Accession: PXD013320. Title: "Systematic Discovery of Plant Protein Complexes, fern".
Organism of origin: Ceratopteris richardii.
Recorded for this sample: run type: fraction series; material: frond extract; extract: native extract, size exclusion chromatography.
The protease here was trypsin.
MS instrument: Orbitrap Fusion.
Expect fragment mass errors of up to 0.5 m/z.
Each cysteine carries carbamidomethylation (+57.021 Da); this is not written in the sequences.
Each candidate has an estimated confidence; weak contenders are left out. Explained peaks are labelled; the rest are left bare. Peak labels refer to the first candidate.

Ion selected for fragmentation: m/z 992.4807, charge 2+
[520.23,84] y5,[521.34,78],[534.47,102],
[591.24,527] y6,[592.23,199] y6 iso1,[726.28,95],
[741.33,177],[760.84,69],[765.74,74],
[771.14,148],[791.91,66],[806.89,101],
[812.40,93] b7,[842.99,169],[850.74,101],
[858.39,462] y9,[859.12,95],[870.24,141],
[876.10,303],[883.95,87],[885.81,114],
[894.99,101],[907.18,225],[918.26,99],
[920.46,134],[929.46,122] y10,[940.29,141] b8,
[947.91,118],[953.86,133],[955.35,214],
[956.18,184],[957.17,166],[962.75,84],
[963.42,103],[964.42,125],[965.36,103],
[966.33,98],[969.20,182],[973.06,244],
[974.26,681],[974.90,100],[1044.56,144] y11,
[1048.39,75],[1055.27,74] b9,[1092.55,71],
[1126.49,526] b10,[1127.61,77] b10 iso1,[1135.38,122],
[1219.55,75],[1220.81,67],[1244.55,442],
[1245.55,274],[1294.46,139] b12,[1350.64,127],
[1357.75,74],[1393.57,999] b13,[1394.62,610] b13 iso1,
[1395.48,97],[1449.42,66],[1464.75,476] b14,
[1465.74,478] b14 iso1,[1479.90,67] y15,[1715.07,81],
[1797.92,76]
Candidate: VFEEPPLQDAPAVAPESST
Confidence: 0.90
PTMs: none | Chemical formula: C88H134N20O32 | Monoisotopic mass: 1982.9473 Da | Matched intensity: 44% | Backbone bonds with an ion: 8 of 18 | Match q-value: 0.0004 | Taxon: Ceratopteris richardii | Order taken from the database: V1-E4, P5-L7, P11-A12, P15-T19